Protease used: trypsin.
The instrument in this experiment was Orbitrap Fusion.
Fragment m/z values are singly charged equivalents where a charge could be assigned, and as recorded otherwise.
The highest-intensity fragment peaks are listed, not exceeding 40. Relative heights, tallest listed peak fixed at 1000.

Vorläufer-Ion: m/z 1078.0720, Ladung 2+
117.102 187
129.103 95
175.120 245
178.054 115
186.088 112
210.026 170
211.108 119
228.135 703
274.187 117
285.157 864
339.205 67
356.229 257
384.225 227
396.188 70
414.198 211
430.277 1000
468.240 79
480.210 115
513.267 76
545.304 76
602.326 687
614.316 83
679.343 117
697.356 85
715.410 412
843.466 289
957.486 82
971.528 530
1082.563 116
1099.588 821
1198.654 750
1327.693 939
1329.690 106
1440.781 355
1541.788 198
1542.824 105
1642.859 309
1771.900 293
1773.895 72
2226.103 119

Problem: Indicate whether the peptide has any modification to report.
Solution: No, none to report.

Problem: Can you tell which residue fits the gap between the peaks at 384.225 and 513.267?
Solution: The residue matching the gap of 129.042 is glutamate (E), residue mass 129.043.

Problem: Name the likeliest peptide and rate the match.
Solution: VQGVETTLEVQQQLGDGVVR - almost certain, 99%

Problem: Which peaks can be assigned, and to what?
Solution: y1 175.12, y2 274.19, y4 430.28, y5 545.30, y6 602.33, y7 715.41, y8 843.47, y9 971.53, y10 1099.59, y11 1198.65, y12 1327.69, y13 1440.78, y15 1642.86, y16 1771.90, b2 228.14, b3 285.16, b4 384.23, b5 513.27, b6 614.32, b9 957.49, y3-17 356.23, y10-17 1082.56, b2-17 211.11, b7-18 697.36, int QG 186.09, int QGVE 414.20

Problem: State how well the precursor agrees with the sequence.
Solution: The deviation from the calculated m/z of 1078.0713 is +0.6 ppm.

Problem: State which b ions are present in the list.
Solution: b2, b3, b4, b5, b6 and b9.

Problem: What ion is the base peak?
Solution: Ion y4 is the peak at m/z 430.277: the last 4 residues (GVVR), charge 1+.

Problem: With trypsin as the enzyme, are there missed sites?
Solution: None.